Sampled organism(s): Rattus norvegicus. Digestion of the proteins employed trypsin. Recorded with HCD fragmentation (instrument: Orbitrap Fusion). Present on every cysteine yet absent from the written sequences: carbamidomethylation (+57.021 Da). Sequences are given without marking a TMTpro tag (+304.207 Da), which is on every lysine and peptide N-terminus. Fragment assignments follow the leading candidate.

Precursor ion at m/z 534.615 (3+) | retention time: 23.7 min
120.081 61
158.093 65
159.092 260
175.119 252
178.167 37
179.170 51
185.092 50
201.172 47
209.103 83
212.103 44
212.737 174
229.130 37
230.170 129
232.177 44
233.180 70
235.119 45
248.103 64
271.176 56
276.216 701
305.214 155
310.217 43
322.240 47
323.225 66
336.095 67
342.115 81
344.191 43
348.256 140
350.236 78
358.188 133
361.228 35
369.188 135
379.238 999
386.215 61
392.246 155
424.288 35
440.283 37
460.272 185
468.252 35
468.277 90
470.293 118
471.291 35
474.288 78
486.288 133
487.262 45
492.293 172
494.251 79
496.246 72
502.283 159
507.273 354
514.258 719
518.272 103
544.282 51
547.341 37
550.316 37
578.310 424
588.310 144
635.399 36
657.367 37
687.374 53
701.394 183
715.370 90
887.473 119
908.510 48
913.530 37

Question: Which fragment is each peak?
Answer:
- b3, 578.310
- b2, 507.273
- immonium W, 159.092
- y1, 175.119
- y6, 701.394
- b1, 392.246
- cleaved tag, 305.214
- y5, 588.310
- y3-NH3, 369.188
- b4(2+), 358.188
- y7, 887.473
- b4, 715.370
- y1-NH3, 158.093
- y3, 386.215
- a4, 687.374
- y4, 487.262
- a3, 550.316

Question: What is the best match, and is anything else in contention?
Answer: SDAHWITTPNR (firm)

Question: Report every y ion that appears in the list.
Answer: y1, y3, y4, y5, y6 and y7.

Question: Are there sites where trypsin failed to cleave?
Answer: No, none.

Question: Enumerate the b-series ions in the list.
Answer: b1, b2, b3 and b4.